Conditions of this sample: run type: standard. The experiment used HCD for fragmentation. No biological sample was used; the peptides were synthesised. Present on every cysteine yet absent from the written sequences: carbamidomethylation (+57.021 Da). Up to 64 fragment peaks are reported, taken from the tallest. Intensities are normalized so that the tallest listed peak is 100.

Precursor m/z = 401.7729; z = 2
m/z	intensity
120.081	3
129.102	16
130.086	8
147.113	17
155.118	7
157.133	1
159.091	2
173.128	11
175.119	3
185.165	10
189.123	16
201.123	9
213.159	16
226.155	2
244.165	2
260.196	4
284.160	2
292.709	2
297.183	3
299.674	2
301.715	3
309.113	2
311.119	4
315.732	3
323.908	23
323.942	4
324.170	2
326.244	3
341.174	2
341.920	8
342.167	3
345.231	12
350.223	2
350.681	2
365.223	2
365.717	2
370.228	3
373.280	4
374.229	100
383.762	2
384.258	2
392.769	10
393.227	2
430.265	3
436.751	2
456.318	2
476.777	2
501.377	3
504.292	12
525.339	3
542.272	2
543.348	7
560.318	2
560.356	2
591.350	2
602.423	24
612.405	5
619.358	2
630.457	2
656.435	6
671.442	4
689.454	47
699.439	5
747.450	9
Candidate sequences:
1. LSTKLLK, probability 99%
Mods: none
Molecular formula: C37H71N9O10
Calculated mass: 801.5324 Da
Precursor mass error: -1.4 ppm
Fragment assignments: y1-H2O 129.102 | y1-NH3 130.086 | y1 147.113 | a2 173.128 | b2 201.123 | y2 260.196 | b3-H2O 284.160 | y5-H2O++ 292.709 | y5++ 301.715 | y6++ 345.231 | y3 373.280 | p-H2O++ 392.769 | b4 430.265 | int. TKLL 456.318 | y4 501.377 | b5-H2O 525.339 | b5 543.348 | y5 602.423 | b6 656.435 | y6-H2O 671.442 | y6 689.454